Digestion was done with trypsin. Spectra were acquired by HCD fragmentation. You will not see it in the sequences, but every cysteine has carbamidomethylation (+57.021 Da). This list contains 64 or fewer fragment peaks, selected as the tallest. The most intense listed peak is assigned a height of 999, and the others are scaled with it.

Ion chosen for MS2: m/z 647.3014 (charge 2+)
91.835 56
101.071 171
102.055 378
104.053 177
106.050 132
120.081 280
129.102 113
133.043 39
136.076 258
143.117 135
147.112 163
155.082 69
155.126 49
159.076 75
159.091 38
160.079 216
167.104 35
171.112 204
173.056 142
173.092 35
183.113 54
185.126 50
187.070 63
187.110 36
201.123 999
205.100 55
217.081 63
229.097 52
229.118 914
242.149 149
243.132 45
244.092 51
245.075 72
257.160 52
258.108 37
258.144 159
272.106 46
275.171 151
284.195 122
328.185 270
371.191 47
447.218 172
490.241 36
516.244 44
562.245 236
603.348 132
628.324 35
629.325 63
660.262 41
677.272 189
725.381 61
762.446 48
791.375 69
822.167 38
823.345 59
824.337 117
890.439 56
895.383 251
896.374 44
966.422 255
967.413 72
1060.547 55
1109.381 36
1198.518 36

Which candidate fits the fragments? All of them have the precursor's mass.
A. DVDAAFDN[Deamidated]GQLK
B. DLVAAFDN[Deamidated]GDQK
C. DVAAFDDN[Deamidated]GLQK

B. Matched fragment ions of the b and y series: 2 for A, 10 for B and 2 for C.

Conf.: 0.99
Fragment annotation:
147.11: y1
275.17: y2
447.22: y4
562.25: y5
677.27: y6
824.34: y7
895.38: y8
966.42: y9
229.12: b2
328.19: b3
129.10: y1-H2O
257.16: y2-H2O
258.14: y2-NH3
201.12: a2
143.12: internal-VA-CO
171.11: internal-VA
173.06: internal-N[Deamidated]G
242.15: internal-VAA
244.09: internal-DQ
284.20: internal-LVA
101.07: immonium Q
120.08: immonium F